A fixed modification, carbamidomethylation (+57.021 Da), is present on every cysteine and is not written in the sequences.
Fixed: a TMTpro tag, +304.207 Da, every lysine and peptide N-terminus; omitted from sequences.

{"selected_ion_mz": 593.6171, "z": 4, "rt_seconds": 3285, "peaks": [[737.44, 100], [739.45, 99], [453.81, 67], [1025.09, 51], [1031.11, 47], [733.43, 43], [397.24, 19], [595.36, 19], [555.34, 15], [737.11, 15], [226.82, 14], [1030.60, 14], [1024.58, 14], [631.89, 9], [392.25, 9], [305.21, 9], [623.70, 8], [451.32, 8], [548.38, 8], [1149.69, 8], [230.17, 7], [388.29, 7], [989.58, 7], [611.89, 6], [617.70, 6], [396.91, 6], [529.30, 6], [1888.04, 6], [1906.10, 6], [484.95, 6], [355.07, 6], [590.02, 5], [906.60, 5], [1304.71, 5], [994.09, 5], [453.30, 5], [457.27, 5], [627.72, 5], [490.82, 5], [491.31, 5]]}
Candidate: SVGKEIGADVTVKR
Reliability: very likely, 90%
Other possibilities: -
PTMs: only the fixed ones | Calculated mass: 2370.4416 Da | From protein: Elongation factor Ts (tsf, P61331) | Precursor neutral mass: 2370.439 Da | Order taken from the database: G3-K4, G7-D9, V10-R14
Fragment ions:
906.60 → y(5)
453.81 → y(5)^2
1149.69 → y(8)
631.89 → y(9)^2
627.72 → y(12)^3
392.25 → b(1)
491.31 → b(2)
490.82 → b(4)^2
555.34 → b(5)^2
611.89 → b(6)^2
733.43 → b(9)^2
305.21 → whole tag

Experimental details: Material from Bdellovibrio bacteriovorus HD100 was analysed. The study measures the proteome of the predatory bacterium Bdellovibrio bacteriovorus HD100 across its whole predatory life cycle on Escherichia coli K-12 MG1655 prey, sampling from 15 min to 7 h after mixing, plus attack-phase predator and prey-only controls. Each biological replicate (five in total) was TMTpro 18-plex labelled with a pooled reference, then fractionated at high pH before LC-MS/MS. The sample: strain: HD100 and K-12 MG1655; material: cell pellet; genotype: wild type; medium: Ca/HEPES buffer. Digested with trypsin. Acquisition was done on Orbitrap Fusion Lumos.